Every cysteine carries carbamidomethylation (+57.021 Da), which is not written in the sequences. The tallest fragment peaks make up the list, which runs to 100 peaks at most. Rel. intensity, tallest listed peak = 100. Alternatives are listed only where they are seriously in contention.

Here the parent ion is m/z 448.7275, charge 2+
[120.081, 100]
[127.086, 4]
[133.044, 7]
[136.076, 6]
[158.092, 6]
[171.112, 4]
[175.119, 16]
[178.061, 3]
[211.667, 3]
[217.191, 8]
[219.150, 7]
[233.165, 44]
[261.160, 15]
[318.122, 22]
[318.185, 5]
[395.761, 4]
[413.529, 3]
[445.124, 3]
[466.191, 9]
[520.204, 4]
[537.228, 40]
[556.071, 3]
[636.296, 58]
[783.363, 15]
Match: LFVAMCR
Confidence in the match: confident
Chemical formula: C39H65N11O9S2; Calculated monoisotopic mass: 895.4408 Da; Mass error: -0.4 ppm; Cleavages seen: 5 of 6; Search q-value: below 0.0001; Source protein: Macrodomain Ori protein (PMI3296, B4F1T7); Residues: 59-65; Organism: Proteus mirabilis
What each peak is: {"y1": 175.12, "y3": 466.19, "y4": 537.23, "y5": 636.30, "y6": 783.36, "b2": 261.16, "y1-NH3": 158.09, "y2-NH3": 318.12, "y4-NH3": 520.20, "a2": 233.17, "int VA": 171.11, "Imm-F": 120.08, "Imm-C(cam)": 133.04}

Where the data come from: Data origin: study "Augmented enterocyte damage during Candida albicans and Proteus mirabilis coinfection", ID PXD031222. The study covers Candida albicans and Proteus mirabilis HI4320. The sample: strain: HI4320; medium: KBM cell culture medium; treatment: none (unconditioned medium); time: 5 h. Proteins were subjected to digestion with trypsin. The instrument was Q Exactive HF.